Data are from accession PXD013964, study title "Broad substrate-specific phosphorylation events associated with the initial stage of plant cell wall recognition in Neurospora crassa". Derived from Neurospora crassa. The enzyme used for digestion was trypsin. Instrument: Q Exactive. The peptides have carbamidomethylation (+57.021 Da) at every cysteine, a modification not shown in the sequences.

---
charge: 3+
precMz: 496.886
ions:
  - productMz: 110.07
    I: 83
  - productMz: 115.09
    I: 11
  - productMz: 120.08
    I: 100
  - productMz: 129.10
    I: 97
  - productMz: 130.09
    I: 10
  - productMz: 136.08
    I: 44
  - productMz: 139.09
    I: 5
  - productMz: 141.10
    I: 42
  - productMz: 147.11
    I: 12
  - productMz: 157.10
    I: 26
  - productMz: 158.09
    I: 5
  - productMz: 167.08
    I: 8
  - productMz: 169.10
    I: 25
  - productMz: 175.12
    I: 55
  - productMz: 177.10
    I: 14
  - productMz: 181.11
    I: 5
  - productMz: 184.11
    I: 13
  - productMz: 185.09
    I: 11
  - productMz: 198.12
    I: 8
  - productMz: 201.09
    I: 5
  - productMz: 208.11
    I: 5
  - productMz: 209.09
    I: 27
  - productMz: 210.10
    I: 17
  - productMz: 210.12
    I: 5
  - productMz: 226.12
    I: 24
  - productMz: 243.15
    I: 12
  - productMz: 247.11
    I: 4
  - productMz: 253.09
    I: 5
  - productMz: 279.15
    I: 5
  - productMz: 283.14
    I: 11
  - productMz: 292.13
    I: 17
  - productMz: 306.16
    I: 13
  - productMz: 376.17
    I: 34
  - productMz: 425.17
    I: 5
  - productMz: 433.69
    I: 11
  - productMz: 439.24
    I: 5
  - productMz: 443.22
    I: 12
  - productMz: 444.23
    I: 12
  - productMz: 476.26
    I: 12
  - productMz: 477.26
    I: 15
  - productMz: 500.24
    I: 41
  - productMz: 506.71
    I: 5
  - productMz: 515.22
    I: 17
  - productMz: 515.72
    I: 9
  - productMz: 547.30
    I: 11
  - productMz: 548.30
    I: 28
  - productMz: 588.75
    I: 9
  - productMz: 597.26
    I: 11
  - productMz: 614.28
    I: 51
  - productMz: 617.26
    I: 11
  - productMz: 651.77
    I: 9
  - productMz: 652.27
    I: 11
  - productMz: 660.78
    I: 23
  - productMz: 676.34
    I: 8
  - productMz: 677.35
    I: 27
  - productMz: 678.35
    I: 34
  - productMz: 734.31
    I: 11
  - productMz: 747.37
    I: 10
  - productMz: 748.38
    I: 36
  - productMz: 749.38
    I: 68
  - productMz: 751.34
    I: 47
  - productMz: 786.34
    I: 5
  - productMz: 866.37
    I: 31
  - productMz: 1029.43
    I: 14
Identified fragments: {"y1": 175.12, "y2": 306.16, "y3": 443.22, "y4": 500.24, "y5": 614.28, "y6": 751.34, "y6^2+": 376.17, "y7": 866.37, "y7^2+": 433.69, "y8": 1029.43, "y8^2+": 515.22, "y9^2+": 588.75, "y10^2+": 617.26, "y11^2+": 660.78, "b2": 169.10, "y1-17": 158.09, "y5-17": 597.26, "y6-17": 734.31, "y7-17^2+": 425.17, "y8-17^2+": 506.71, "y11-18^2+": 651.77, "y11-17^2+": 652.27, "a2": 141.10, "int(PS-28)": 157.10, "int(PS-18)": 167.08, "int(PS)": 185.09, "int(DH)": 253.09, "int(SGF)": 292.13, "immonium H": 110.07, "immonium F": 120.08, "immonium Y": 136.08}
Candidates, best first:
1. APSGFYDHNGHMR: 99%
Mods: none
Calculated mass: 1487.6364 Da
Intensity explained: 58%
Bonds covered: 11 of 12
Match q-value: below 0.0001
Protein: pH-response transcription factor pacc-1 (pacc-1, Q7RVQ8)
Protein's organism: Neurospora crassa
Precursor neutral mass: 1487.636 Da
Order not fixed by the main ion series: A1-P2